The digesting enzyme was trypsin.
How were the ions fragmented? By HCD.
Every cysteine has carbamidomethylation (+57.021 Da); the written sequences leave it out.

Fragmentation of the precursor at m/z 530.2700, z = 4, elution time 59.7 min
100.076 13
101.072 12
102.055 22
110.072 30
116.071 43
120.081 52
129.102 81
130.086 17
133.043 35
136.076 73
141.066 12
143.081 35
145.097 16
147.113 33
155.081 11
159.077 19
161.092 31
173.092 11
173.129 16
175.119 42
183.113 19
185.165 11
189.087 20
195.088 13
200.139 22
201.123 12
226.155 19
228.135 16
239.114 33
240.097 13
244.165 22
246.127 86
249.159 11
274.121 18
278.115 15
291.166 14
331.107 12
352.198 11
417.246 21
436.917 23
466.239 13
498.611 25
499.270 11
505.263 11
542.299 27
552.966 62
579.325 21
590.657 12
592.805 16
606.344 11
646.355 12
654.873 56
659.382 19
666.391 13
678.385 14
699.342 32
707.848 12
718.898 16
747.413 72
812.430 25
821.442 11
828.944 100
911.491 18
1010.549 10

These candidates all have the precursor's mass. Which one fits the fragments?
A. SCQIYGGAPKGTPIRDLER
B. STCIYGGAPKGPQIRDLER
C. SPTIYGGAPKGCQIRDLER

B, which is STCIYGGAPKGPQIRDLER. Matched b and y fragment ions: 2 for A, 13 for B and 2 for C.

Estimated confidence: fairly high, 90%
Annotation: 101.072 [imm(Q)], 102.055 [imm(E)], 133.043 [imm(C(cam))], 136.076 [imm(Y)], 161.092 [a2], 175.119 [y1], 189.087 [b2], 278.115 [internal-YGG], 331.107 [b3-H2O], 417.246 [y3], 436.917 [y11^3], 498.611 [y14^3], 542.299 [y9^2], 552.966 [y15^3], 590.657 [y16^3], 606.344 [y10^2], 646.355 [y11-NH3^2], 654.873 [y11^2], 718.898 [y13^2], 747.413 [y14^2], 828.944 [y15^2]